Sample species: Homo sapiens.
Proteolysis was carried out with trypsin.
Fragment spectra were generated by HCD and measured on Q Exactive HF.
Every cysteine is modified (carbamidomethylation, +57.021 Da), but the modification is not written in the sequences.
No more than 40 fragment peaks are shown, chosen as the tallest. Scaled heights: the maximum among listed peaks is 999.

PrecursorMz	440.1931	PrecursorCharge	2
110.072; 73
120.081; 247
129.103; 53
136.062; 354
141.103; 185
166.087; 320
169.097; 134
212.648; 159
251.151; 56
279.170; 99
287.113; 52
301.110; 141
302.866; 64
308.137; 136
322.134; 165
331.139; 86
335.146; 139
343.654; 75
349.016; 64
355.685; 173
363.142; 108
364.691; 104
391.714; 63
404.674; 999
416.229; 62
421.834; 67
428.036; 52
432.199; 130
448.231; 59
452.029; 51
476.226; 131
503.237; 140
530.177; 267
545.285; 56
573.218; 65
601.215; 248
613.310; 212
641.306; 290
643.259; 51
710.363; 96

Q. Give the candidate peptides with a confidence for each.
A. APS(ph)QHIF, 99%

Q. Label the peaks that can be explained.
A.
m/z 404.674: y6(2+)
m/z 166.087: y1
m/z 530.177: internal PS(ph)QH
m/z 601.215: b5
m/z 120.081: immonium F
m/z 613.310: y5-98
m/z 141.103: a2
m/z 355.685: y6-98(2+)
m/z 301.110: b5(2+)
m/z 503.237: b5-98
m/z 169.097: b2
m/z 279.170: y2
m/z 710.363: y6-98
m/z 110.072: immonium H
m/z 573.218: a5
m/z 416.229: y3
m/z 251.151: internal HI
m/z 643.259: internal PS(ph)QHI